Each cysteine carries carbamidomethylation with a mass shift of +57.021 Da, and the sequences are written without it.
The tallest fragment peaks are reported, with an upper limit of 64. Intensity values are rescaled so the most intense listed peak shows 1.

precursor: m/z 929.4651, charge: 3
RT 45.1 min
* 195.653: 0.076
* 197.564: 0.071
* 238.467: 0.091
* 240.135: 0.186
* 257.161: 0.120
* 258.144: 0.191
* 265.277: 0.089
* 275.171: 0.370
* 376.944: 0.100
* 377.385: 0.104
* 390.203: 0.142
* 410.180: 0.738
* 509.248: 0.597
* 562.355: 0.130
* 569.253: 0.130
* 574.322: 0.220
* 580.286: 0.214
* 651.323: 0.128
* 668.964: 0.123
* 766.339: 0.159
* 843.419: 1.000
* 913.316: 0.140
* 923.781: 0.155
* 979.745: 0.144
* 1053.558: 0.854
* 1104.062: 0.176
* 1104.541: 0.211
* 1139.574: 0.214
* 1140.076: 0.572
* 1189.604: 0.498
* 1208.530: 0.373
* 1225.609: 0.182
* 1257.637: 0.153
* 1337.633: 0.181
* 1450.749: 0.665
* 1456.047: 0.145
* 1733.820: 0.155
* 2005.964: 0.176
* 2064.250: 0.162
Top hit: [+43.0058]-QTHVAADQGQEKPQATPLPGDALDQK, 99%
Modifications: carbamylation on the N-terminus | Elemental formula: C117H188N36O43 | Theoretical neutral mass: 2785.3631 Da | Mass error: +3.7 ppm | From protein: Ras-responsive element-binding protein 1 (RREB1, Q92766) | Residues: 336-361 | Species: Homo sapiens | Neutral mass: 2785.373 Da | Order not fixed by the main ion series: Q1-T2, Q8-E11, P13-T16, P17-L18, P19-D21, A22-L23, Q25-K26
Peaks accounted for:
mz,ion
843.419,y8+
1053.558,y10+
410.180,b3+
1450.749,y14+
509.248,b4+
1140.076,y22++ iso1
1208.530,b11+
275.171,y2+
574.322,y5+
580.286,b5+
1139.574,y22++
258.144,y2-NH3+
1104.062,y21++
766.339,b7+
923.781,precursor-NH3+++
1733.820,b16+
1257.637,y24++
390.203,y3+
651.323,b6+
257.161,y2-H2O+

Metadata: Origin (species): Homo sapiens. Recorded for this sample: strain: U2OS; treatment: hydroxyurea; time: 2 h; extract: His10-SUMO-2 conjugate purification (denaturing). Digest: trypsin. Fragmentation = HCD.